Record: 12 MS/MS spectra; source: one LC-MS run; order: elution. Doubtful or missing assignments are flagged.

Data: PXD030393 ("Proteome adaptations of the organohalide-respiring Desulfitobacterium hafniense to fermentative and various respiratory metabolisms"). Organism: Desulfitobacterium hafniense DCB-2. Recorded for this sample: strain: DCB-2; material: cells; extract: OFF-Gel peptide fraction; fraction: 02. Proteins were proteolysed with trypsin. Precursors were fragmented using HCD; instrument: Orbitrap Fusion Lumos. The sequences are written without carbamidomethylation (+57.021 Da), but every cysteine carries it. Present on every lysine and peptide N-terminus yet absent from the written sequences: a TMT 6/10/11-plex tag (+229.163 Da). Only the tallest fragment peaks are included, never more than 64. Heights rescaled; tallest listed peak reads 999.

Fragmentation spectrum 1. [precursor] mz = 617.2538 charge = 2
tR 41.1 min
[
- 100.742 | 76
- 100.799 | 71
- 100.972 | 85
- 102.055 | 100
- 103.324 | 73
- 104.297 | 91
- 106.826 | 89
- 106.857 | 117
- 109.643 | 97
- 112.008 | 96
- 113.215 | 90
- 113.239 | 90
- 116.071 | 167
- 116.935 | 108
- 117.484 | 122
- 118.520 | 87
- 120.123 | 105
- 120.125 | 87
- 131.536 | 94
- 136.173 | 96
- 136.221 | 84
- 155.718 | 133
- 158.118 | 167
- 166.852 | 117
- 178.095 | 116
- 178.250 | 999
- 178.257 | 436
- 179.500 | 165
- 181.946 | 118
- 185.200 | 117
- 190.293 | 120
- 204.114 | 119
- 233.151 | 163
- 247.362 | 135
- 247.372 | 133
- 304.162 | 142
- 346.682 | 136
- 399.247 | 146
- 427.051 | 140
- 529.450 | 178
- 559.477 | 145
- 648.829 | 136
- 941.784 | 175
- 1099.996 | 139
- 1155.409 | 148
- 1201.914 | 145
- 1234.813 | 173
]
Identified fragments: none made
Peptide call: no reliable match
Observed mass: 1232.493 Da

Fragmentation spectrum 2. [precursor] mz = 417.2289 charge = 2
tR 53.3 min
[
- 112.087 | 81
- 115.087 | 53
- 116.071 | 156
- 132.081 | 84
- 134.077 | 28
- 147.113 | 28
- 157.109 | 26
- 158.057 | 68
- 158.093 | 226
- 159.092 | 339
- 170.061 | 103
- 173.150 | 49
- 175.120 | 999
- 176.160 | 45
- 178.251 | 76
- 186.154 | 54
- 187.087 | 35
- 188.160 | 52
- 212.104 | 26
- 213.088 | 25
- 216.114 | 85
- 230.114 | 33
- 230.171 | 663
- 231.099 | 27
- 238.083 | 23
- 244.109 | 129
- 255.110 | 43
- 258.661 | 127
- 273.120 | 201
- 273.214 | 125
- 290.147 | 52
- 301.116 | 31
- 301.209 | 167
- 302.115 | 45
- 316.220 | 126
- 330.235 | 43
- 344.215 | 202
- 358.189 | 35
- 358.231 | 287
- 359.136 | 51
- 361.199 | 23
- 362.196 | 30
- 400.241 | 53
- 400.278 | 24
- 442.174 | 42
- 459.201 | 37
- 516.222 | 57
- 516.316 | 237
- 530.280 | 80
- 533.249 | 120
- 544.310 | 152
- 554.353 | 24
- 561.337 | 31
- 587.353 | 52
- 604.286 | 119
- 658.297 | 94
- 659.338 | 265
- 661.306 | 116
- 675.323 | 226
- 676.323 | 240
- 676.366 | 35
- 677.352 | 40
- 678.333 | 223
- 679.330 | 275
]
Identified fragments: none made
Peptide call: none found
Observed mass: 832.443 Da

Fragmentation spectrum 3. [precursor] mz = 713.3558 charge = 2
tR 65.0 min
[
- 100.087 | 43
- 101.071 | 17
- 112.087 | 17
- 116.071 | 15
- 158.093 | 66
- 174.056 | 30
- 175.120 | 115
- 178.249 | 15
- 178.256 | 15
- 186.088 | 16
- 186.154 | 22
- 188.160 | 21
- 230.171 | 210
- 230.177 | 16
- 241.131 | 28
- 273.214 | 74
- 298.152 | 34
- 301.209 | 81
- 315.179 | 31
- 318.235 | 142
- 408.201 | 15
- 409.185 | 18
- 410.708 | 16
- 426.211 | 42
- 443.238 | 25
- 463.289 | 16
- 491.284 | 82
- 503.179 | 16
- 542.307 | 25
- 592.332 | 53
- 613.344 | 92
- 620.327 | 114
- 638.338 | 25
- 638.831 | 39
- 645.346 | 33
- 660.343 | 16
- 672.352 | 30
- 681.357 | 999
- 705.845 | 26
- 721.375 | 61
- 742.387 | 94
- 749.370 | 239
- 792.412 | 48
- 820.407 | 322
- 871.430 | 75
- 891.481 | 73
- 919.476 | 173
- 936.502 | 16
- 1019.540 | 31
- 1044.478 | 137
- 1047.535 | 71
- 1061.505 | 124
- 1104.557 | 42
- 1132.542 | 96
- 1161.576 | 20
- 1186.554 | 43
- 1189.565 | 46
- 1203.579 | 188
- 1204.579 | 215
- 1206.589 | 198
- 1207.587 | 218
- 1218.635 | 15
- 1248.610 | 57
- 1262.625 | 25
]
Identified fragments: none made
Peptide call: unidentified
Observed mass: 1424.697 Da

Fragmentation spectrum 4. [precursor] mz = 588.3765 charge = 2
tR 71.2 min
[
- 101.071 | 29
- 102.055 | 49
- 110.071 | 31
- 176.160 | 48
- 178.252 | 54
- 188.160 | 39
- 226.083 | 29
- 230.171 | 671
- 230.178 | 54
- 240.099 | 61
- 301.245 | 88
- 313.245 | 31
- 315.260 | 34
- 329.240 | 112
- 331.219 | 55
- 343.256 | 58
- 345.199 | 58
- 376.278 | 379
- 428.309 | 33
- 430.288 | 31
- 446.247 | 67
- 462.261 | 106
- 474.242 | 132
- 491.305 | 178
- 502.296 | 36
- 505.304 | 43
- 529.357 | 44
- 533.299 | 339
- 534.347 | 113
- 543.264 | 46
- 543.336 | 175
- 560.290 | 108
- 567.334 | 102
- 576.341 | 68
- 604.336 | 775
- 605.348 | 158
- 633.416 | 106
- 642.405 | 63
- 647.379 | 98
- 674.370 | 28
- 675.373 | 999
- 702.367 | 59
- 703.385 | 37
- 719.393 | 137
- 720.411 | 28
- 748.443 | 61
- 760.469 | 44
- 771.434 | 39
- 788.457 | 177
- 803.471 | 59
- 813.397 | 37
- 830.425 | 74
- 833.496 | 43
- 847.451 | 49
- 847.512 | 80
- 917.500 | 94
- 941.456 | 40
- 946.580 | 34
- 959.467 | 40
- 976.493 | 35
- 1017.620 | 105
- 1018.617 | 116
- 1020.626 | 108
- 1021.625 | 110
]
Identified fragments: y1 +K = 376.278 | y3 +GT = 534.347 | y4 +V = 633.416 | y5 +D = 748.443 | y6 +V = 847.512 | b1 +V = 329.240 | b2 +V = 428.309 | b3 +D = 543.336 | b4 +V = 642.405 | a1 = 301.245 | tag ion = 230.171
Peptide call: VVDVGTK
Conf.: low
Other candidates: none
Observed mass: 1174.738 Da

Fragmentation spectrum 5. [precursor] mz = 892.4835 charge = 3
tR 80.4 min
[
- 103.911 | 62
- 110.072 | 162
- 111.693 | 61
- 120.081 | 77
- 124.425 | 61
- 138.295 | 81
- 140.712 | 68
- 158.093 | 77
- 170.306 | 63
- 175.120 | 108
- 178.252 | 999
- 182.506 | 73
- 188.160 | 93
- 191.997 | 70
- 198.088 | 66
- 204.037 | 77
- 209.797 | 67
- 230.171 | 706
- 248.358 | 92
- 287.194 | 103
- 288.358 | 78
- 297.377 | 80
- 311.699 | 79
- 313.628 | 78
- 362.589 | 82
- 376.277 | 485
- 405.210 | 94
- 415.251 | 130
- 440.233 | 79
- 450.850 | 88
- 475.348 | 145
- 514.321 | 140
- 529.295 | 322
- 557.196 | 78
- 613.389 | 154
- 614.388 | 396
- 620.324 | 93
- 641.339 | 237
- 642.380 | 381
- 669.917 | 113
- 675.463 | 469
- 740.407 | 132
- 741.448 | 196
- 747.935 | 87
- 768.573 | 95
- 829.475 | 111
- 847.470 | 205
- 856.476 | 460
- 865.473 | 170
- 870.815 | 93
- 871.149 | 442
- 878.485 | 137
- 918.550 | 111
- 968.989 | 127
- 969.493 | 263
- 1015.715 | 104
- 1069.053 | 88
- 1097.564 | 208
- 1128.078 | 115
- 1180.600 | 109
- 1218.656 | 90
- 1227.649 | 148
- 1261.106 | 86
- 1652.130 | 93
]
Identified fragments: y1 +K = 376.277 | y2 +V = 475.348 | y4 +SL = 675.463 | y7 +GAD = 918.550 | b1 +G = 287.194 | b2 +Q = 415.251 | b3 +N = 529.295 | b4 +I = 642.380 | b5 +V = 741.448 | b6 +D = 856.476 | a4 = 614.388 | prec-CH4SO^3+ = 871.149 | tag ion = 230.171
Peptide call: GQNIVDM[+15.9949]NNAAIDRGADSLVK
Conf.: high
Other candidates: none
PTMs: oxidation on M7
Bond coverage: 10 of 20
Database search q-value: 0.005
From protein: Pyruvate:ferredoxin oxidoreductase (Dhaf_0054, B8FY18)
Protein's organism: Desulfitobacterium hafniense
Observed mass: 2674.429 Da

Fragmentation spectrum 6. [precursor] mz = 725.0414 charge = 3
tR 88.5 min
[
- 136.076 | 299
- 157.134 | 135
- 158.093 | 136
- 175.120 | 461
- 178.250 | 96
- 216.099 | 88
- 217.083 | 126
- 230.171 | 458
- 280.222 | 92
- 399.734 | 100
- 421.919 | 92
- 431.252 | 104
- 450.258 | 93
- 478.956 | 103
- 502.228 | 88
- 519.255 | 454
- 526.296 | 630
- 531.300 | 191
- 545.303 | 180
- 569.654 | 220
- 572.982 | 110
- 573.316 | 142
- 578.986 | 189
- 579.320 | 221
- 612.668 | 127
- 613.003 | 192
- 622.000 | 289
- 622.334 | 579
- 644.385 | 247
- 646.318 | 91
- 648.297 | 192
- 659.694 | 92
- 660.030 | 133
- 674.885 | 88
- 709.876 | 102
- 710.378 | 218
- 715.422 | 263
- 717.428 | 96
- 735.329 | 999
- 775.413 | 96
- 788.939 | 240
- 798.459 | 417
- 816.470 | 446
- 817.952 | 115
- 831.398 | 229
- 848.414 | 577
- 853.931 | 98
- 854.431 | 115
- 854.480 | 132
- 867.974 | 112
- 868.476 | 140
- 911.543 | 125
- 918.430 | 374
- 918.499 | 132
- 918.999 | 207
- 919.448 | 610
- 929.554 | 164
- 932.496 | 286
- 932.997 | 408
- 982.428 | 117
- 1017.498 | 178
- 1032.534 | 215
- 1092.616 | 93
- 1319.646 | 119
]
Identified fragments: y1 +R = 175.120 | y9 = 982.428 | b3 +AET = 531.300 | b4 +L = 644.385 | b5 +A = 715.422 | b6 +T = 816.470 | b7 +L = 929.554 | b8 +Y = 1092.616 | y1-NH3 = 158.093 | y6-CH4SO = 646.318 | y8-CH4SO = 831.398 | y9-CH4SO = 918.430 | y10-CH4SO = 1017.498 | b6-H2O = 798.459 | b7-H2O = 911.543 | imm. Y = 136.076 | tag ion = 230.171
Peptide call: AETLATLYVSGQSTEM[+15.9949]AR
Conf.: fairly high
Other candidates: none
PTMs: oxidation on M16
Bond coverage: 8 of 17
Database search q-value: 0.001
From protein: Uncharacterized protein (Dhaf_1557, B8FP82)
Protein's organism: Desulfitobacterium hafniense
Observed mass: 2172.102 Da

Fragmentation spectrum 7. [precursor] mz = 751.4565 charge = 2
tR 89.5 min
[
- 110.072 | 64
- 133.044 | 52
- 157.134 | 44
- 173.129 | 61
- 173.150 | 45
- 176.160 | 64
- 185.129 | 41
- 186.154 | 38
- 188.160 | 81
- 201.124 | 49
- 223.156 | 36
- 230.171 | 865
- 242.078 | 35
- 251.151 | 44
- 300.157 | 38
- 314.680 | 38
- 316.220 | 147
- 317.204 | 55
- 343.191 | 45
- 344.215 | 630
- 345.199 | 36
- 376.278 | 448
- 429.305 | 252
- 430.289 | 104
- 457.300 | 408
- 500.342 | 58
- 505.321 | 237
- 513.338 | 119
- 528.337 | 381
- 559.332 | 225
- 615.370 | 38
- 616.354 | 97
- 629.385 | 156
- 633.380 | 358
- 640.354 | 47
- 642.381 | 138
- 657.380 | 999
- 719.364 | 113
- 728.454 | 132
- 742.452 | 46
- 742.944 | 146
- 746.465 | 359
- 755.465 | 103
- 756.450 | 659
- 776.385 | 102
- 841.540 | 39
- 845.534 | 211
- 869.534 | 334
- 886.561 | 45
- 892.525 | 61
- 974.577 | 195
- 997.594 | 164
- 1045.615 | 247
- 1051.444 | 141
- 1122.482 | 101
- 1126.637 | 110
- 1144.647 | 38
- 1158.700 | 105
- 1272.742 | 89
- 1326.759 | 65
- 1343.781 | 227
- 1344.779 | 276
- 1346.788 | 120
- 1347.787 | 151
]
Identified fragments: y1 +K = 376.278 | y2 +E = 505.321 | y3 +Q = 633.380 | y4 +I = 746.465 | y5 +V = 845.534 | y6 +E = 974.577 | y7 +A = 1045.615 | y8 +L = 1158.700 | b1 +N = 344.215 | b2 +L = 457.300 | b3 +A = 528.337 | b4 +E = 657.380 | b5 +V = 756.450 | b6 +I = 869.534 | b7 +Q = 997.594 | b8 +E = 1126.637 | y3-H2O = 615.370 | y3-NH3 = 616.354 | y4-H2O = 728.454 | b4-NH3 = 640.354 | a1 = 316.220 | a2 = 429.305 | a3 = 500.342 | a4 = 629.385 | a6 = 841.540 | prec-H2O^2+ = 742.452 | prec-NH3^2+ = 742.944 | int LA-CO = 157.134 | int LA = 185.129 | int AEV = 300.157 | tag ion = 230.171
Peptide call: NLAEVIQEK
Conf.: high
Other candidates: none
PTMs: only the fixed ones
Bond coverage: 8 of 8
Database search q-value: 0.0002
From protein: Iron-sulfur cluster carrier protein (Dhaf_3049, B8G011)
Protein's organism: Desulfitobacterium hafniense
Observed mass: 1500.898 Da

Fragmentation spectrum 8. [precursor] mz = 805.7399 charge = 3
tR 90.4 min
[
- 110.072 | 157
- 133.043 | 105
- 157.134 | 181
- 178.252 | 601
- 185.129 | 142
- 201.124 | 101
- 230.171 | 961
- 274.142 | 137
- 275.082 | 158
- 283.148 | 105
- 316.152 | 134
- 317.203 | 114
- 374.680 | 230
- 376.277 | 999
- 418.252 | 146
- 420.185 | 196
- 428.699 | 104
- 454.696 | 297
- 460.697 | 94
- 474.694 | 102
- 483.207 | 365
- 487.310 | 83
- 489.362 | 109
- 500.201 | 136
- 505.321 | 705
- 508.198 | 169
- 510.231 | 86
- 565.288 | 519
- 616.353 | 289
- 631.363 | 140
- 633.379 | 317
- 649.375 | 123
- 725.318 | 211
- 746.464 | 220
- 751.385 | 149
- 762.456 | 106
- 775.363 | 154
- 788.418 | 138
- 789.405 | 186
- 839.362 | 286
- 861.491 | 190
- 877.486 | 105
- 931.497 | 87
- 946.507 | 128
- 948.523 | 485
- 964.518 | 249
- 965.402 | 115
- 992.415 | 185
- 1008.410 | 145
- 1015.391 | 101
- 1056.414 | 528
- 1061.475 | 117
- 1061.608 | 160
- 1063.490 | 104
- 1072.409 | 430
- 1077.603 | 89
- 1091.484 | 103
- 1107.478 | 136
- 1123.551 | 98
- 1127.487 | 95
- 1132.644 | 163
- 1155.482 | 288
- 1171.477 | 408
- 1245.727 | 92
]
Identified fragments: none made
Peptide call: no reliable match
Observed mass: 2414.198 Da

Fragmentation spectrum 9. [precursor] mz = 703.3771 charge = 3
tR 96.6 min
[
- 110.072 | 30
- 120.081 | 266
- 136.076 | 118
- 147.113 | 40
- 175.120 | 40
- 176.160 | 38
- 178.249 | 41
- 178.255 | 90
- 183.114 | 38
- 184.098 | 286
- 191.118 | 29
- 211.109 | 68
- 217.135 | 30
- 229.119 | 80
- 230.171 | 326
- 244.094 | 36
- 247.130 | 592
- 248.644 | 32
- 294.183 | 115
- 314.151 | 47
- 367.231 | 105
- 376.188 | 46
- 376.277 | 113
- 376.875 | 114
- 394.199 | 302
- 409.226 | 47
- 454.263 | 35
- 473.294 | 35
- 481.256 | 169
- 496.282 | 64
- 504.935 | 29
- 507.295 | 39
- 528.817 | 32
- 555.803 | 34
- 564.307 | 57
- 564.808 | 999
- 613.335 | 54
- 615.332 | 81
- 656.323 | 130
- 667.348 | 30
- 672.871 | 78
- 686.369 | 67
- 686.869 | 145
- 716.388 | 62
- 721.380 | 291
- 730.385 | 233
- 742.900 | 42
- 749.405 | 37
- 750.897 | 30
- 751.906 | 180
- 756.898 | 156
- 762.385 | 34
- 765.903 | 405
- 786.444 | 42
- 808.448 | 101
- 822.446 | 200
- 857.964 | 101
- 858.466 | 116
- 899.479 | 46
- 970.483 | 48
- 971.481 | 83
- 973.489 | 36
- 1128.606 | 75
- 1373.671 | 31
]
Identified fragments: none made
Peptide call: unassigned
Observed mass: 2107.109 Da

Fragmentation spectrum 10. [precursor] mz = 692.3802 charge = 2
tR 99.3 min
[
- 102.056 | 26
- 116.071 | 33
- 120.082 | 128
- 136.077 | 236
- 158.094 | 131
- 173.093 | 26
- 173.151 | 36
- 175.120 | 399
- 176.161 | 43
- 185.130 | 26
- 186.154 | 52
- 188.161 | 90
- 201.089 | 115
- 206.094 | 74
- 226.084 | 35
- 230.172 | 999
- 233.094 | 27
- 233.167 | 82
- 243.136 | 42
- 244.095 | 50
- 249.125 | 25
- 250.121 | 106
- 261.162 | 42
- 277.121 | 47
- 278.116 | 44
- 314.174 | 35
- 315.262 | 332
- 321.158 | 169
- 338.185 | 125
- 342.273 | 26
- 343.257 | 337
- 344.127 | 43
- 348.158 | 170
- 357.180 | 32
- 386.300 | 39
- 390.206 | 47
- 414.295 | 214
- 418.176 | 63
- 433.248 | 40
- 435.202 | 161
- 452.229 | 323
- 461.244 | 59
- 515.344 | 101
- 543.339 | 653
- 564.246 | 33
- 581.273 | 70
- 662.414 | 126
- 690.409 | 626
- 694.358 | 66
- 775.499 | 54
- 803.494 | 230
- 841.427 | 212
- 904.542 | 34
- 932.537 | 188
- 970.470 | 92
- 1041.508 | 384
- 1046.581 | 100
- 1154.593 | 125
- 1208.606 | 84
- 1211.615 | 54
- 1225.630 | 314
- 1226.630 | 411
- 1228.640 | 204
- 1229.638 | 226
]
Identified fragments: y1 +R = 175.120 | y2 +Y = 338.185 | y3 +N = 452.229 | y4 +E = 581.273 | y5 +I = 694.358 | y6 +F = 841.427 | y7 +E = 970.470 | y8 +A = 1041.508 | b1 +I = 343.257 | b2 +A = 414.295 | b3 +E = 543.339 | b4 +F = 690.409 | b5 +I = 803.494 | b6 +E = 932.537 | b7 +N = 1046.581 | y1-NH3 = 158.094 | y2-NH3 = 321.158 | y3-NH3 = 435.202 | y4-NH3 = 564.246 | a1 = 315.262 | a2 = 386.300 | a3 = 515.344 | a4 = 662.414 | a5 = 775.499 | a6 = 904.542 | int AE-CO = 173.093 | int AE = 201.089 | int EN-H2O = 226.084 | int FI-CO = 233.167 | int IE = 243.136 | int EN = 244.095 | int EF-CO = 249.125 | int NY-CO = 250.121 | int FI = 261.162 | int EF = 277.121 | int NY = 278.116 | int AEF = 348.158 | int IEN = 357.180 | int EFI = 390.206 | int AEFI = 461.244 | imm. E = 102.056 | imm. F = 120.082 | imm. Y = 136.077 | tag ion = 230.172
Peptide call: IAEFIENYR
Conf.: high
Other candidates: none
PTMs: only the fixed ones
Bond coverage: 8 of 8
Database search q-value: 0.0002
From protein: Polyribonucleotide nucleotidyltransferase (pnp, B8FR00)
Protein's organism: Desulfitobacterium hafniense
Observed mass: 1382.746 Da

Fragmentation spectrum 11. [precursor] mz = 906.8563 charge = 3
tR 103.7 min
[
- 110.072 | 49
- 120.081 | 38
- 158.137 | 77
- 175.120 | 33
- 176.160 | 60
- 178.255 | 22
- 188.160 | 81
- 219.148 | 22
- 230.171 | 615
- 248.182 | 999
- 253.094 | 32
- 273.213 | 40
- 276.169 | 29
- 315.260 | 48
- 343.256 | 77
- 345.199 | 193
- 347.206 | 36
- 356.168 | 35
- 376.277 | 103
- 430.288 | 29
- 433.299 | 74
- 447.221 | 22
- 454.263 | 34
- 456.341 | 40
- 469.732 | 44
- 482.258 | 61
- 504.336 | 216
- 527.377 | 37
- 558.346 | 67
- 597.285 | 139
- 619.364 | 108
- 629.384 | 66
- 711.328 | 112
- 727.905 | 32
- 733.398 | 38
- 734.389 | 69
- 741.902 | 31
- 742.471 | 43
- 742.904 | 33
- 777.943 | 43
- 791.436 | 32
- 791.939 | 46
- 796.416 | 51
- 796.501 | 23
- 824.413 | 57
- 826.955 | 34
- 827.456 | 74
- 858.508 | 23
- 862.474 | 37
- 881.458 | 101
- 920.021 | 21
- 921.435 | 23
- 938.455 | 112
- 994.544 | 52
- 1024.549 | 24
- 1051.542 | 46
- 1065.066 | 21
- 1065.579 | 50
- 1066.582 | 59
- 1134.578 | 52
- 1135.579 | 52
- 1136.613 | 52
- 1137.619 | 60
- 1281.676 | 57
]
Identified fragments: none made
Peptide call: not identified
Observed mass: 2717.547 Da

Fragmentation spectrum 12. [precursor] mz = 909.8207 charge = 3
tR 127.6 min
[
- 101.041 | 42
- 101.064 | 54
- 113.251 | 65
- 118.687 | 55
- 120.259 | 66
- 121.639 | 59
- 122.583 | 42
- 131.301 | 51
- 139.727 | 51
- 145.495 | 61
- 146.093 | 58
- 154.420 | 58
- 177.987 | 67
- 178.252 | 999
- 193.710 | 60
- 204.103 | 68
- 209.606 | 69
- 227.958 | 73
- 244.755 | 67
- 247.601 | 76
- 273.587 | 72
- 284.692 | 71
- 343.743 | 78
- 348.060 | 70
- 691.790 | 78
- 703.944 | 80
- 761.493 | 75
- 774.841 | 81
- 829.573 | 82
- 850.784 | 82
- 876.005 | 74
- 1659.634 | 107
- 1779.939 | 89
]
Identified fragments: none made
Peptide call: none found
Observed mass: 2726.440 Da